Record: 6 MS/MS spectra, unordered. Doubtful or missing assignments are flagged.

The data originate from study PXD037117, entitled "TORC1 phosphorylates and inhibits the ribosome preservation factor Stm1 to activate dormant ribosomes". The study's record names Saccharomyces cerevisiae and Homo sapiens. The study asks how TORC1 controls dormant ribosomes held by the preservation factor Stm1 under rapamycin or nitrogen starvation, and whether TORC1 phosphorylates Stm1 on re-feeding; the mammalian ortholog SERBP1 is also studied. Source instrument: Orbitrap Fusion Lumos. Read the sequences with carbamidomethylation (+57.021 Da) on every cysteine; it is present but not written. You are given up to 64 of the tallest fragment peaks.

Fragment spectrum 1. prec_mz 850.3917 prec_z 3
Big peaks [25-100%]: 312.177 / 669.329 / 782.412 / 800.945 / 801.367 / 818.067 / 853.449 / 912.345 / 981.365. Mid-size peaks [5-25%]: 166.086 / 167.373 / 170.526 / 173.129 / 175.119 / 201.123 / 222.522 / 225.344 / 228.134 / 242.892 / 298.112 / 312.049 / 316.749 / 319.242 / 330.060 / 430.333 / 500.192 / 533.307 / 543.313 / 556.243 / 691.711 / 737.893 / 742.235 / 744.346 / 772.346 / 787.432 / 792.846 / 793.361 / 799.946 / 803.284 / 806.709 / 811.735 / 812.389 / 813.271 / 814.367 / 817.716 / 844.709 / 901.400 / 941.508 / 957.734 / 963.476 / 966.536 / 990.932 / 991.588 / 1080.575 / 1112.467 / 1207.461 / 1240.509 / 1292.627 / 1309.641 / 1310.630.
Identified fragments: 175.119 y1, 312.177 y2, 556.243 y4, 669.329 y5, 782.412 y6, 853.449 y7, 966.536 y8, 1080.575 y9, 1309.641 y11, 742.235 b6, 813.271 b7, 912.345 b8, 500.192 b9^2, 1112.467 b10, 1240.509 b11, 1292.627 y11-NH3, 814.367 b8-H3PO4, 901.400 b9-H3PO4, 981.365 b9-H2O, 844.709 parent-NH3^3, 173.129 internal SL-CO, 201.123 internal SL, 228.134 internal NL, 1310.630 y11+i
Candidates: {"SRS(ph)TDDAVSLQDNNLALLEDHR": "50%", "SRST(ph)DDAVSLQDNNLALLEDHR": "30%", "S(ph)RSTDDAVSLQDNNLALLEDHR": "20%"}

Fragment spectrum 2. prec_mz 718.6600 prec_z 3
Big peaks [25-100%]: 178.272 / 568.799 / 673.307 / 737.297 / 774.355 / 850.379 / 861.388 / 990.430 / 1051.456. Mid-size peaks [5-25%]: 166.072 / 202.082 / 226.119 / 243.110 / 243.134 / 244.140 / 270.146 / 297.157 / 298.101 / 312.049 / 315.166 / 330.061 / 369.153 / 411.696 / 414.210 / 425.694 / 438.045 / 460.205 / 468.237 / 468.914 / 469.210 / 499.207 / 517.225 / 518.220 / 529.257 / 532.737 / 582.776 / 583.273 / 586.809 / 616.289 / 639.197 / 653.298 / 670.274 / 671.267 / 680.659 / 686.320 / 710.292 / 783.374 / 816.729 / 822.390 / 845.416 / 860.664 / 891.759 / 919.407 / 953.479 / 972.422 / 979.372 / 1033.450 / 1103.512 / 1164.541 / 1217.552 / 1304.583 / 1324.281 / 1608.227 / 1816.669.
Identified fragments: 529.257 y5, 616.289 y6, 673.307 y7, 774.355 y8, 861.388 y9, 990.430 y10, 1103.512 y11, 1217.552 y12, 1304.583 y13, 244.140 b2, 737.297 b6, 369.153 b6^2, 850.379 b7, 425.694 b7^2, 469.210 b8^2, 1051.456 b9, 1164.541 b10, 582.776 b10^2, 972.422 y10-H2O, 414.210 b4-H3PO4, 919.407 b8-H2O, 460.205 b8-H2O^2, 953.479 b9-H3PO4, 1033.450 b9-H2O, 517.225 b9-H2O^2, 822.390 a7, 202.082 internal SN, 226.119 internal PQ, 243.134 internal IE, 297.157 internal ISN-H2O, 315.166 internal ISN, 583.273 b10^2+i
Candidates: {"RSST(ph)PQISNIESTGSGGMHK": "60%", "RSS(ph)TPQISNIESTGSGGMHK": "35%"}

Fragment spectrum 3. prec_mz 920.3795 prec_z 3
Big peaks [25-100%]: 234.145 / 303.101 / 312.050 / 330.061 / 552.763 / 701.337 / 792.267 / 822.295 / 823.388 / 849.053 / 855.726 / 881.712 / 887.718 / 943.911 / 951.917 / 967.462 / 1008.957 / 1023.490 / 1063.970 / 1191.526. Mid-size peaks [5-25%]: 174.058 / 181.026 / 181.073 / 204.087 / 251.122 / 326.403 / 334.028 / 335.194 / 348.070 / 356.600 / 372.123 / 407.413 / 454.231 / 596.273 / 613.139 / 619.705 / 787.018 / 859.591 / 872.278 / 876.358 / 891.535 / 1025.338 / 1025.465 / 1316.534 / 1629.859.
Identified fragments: no ion series assigned
Candidates: no peptide assigned

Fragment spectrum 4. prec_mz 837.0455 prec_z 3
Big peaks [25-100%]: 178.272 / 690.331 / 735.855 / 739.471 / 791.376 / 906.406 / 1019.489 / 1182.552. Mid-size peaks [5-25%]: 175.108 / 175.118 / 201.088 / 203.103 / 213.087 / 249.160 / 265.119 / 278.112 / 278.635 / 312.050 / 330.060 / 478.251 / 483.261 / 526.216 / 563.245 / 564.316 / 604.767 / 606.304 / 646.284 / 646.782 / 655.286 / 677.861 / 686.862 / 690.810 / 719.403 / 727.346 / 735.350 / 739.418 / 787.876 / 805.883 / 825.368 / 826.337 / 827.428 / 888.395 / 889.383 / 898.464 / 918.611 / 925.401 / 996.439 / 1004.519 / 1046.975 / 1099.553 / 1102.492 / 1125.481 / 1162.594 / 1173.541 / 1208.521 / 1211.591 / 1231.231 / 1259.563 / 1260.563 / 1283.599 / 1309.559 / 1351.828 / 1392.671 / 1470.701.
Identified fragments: 478.251 y4, 690.331 y6, 791.376 y7, 906.406 y8, 1019.489 y9, 1182.552 y10, 1283.599 y11, 826.337 b8, 925.401 b9, 996.439 b10, 1125.481 b11, 563.245 b11^2, 888.395 y8-H2O, 889.383 y8-NH3, 827.428 b9-H3PO4, 898.464 b10-H3PO4, 1208.521 b12-H2O, 604.767 b12-H2O^2, 1309.559 b13-H2O, 655.286 b13-H2O^2, 1392.671 b14-H3PO4, 175.108 internal TT-CO, 201.088 internal AE, 203.103 internal TT, 213.087 internal PD, 265.119 internal TY
Candidates: {"SGES(ph)TGKVVAETTYIDTPDTETK": "60%", "SGEST(ph)GKVVAETTYIDTPDTETK": "25%", "S(ph)GESTGKVVAETTYIDTPDTETK": "15%"}

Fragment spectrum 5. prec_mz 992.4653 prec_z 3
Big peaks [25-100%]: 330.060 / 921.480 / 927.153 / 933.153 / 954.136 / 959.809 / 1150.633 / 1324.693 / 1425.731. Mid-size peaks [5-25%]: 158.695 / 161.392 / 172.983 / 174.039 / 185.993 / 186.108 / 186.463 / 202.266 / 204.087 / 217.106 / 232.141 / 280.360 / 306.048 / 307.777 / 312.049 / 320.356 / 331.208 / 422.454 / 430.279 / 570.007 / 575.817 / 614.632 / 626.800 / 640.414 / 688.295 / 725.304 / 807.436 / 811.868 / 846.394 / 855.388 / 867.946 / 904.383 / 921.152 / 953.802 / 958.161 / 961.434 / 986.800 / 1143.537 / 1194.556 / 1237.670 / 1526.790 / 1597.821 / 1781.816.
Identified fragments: no ion series assigned
Candidates: unassigned

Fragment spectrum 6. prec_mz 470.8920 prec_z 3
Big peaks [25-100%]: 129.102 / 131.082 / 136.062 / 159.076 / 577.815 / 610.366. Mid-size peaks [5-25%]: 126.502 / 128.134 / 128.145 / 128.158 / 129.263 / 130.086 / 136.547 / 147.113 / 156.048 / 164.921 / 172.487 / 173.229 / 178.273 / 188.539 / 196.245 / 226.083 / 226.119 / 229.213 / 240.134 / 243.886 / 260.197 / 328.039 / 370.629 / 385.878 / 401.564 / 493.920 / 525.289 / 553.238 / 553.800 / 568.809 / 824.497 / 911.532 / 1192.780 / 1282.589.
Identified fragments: 147.113 y1, 260.197 y2, 610.366 y5, 824.497 y7, 911.532 y8, 159.076 b2, 129.102 y1-H2O, 130.086 y1-NH3, 577.815 y11-H3PO4^2, 131.082 a2
Candidates: {"SASS(ph)SSTINHVLK": "40%", "SAS(ph)SSSTINHVLK": "40%", "SASSS(ph)STINHVLK": "15%"}